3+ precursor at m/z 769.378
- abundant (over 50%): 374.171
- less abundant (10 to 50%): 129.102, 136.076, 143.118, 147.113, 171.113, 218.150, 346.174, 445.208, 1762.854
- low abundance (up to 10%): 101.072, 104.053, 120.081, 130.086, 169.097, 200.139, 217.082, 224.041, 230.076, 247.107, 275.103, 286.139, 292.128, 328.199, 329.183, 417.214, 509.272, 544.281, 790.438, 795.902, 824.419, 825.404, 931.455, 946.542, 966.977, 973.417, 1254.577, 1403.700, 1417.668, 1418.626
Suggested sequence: [Gln->pyro-Glu]-QYVAVDGGMNDNIRPALYQAK
Match confidence: very high, 99%
Mods: cyclisation to pyroglutamate on the N-terminus
Cleavages seen: 11 of 20
Protein match: Diaminopimelate decarboxylase (lysA, P23630)
Taxon: Bacillus subtilis
Order not fixed by the main ion series: Q1-Y2, G8-I13, P15-L17, Y18-Q19
Interpreted peaks:
b3 374.171
b4 445.208
y16 1762.854
int VA-CO 143.118
y1-H2O 129.102
y2 218.150
a3 346.174
int VA 171.113
y1 147.113
imm Y 136.076
y15++ 824.419
y1-NH3 130.086
int ND 230.076
y4 509.272
int AVD 286.139
y3-NH3 329.183
y7 790.438
imm Q 101.072
int YQ 292.128
y8 946.542
b5 544.281
y2-H2O 200.139
int PA 169.097
y17++ 931.455
a2 247.107
y3-H2O 328.199
imm M 104.053
y18++ 966.977
y14++ 795.902
b2 275.103
a4 417.214

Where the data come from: The specimen is from Bacillus subtilis subsp. subtilis str. 168. Sample conditions: strain: 168. Digestion was done with trypsin. Instrument | Q Exactive.